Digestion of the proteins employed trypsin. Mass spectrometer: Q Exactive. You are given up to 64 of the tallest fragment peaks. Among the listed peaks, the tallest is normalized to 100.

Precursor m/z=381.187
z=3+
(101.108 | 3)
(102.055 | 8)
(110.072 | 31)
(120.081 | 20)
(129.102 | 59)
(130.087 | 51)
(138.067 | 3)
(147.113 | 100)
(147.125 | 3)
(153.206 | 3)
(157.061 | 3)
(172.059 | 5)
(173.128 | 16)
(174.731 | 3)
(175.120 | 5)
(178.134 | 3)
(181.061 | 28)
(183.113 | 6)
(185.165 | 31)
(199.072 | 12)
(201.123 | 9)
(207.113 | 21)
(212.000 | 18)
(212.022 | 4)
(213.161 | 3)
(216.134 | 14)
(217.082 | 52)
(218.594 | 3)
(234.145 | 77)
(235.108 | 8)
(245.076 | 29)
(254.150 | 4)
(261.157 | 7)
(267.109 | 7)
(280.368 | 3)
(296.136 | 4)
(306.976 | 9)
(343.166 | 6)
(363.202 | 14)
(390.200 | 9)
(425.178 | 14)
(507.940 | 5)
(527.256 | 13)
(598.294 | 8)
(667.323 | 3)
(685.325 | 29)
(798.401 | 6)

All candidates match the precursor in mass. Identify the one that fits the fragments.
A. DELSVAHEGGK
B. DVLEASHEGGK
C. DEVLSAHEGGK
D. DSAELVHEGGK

Option: C; peptide: DEVLSAHEGGK. Matched b and y ions stand at 6 for A, 6 for B, 9 for C and 4 for D.

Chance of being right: 99%
Matched peaks: {"y1": 147.113, "y3": 261.157, "y4": 390.200, "y5": 527.256, "y6": 598.294, "y7": 685.325, "y7++": 343.166, "y8": 798.401, "b2": 245.076, "y1-H2O": 129.102, "y1-NH3": 130.087, "y7-H2O": 667.323, "a2": 217.082, "internal-LS-CO": 173.128, "internal-LS-H2O": 183.113, "internal-VL-CO": 185.165, "internal-LS": 201.123, "internal-VL": 213.161, "internal-HE": 267.109, "internal-SAH": 296.136, "internal-SAHE": 425.178, "imm K": 101.108, "imm E": 102.055, "imm H": 110.072}